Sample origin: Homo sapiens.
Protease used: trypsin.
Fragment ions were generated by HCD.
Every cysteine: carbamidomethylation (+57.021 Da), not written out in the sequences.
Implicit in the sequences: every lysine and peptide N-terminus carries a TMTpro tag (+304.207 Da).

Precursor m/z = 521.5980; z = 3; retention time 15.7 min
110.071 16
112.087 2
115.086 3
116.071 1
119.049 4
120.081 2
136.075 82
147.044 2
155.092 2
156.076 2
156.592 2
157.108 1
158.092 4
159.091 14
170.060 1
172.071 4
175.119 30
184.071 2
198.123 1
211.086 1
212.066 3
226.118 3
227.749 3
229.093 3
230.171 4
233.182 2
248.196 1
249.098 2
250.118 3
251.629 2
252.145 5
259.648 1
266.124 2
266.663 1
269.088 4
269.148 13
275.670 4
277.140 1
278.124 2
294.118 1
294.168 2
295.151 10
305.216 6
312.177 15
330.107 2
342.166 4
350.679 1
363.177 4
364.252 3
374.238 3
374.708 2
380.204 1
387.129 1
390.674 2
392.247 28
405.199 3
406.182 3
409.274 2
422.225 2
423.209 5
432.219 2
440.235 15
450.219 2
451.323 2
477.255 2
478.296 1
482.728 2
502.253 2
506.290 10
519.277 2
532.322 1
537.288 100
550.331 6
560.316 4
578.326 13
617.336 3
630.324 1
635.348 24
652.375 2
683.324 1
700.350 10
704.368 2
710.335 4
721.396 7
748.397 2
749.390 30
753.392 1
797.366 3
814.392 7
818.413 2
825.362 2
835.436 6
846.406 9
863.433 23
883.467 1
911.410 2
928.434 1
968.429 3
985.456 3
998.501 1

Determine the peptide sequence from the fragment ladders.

The neutral mass is 1561.772 Da for the 3+ precursor at m/z 521.5980.

y series, reading in from the C-terminus, initial value water plus a proton (19.018):
y1 175.119: +156.101 = R
y2 312.177: +137.058 = H
y3 440.235: +128.058 = Q
y4 537.288: +97.053 = P
y5 700.350: +163.062 = Y
y6 814.392: +114.042 = N
y7 928.434: +114.042 = N
y8 985.456: +57.022 = G
Last y ion to MH+: 577.32 = tentatively C(+57.02) + L/I, or S + W, after taking off the terminal +304.21, order unknown

b-ion series, N-terminus onward, starting at 1.007 (a proton):
b1 392.247: +391.240 = S with the terminal +304.21
b2 578.326: +186.079 = W
b3 635.348: +57.022 = G
b4 749.390: +114.042 = N
b5 863.433: +114.043 = N

Result: SWGNNYPQHR, 1561.771 Da (calculated).

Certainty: 99%
Explained peaks:
ion	m/z
y4	537.29
Imm-Y	136.08
y1	175.12
b4	749.39
b1	392.25
b3	635.35
b5	863.43
Imm-H	110.07
y3	440.24
y2	312.18
Imm-W	159.09
b2	578.33
y4^2	269.15
y5	700.35
y2-17	295.15
b5-17	846.41
y6	814.39
a4	721.40
a5	835.44
whole tag	305.22
a2	550.33
y3-17	423.21
y1-17	158.09
internal GN	172.07
b2-18	560.32
y5-17^2	342.17
internal PQH	363.18
internal PQ	226.12
internal NN	229.09
a1	364.25
y6-17	797.37
y8	985.46
y8-17	968.43
b3-18	617.34
y3-18	422.23
y7-17	911.41
y2^2	156.59
y2-18	294.17
internal QH	266.12
y4-18	519.28
Imm-R-17	112.09
y5-17	683.32
y7	928.43
internal PQ-28	198.12
y5^2	350.68
y1-18	157.11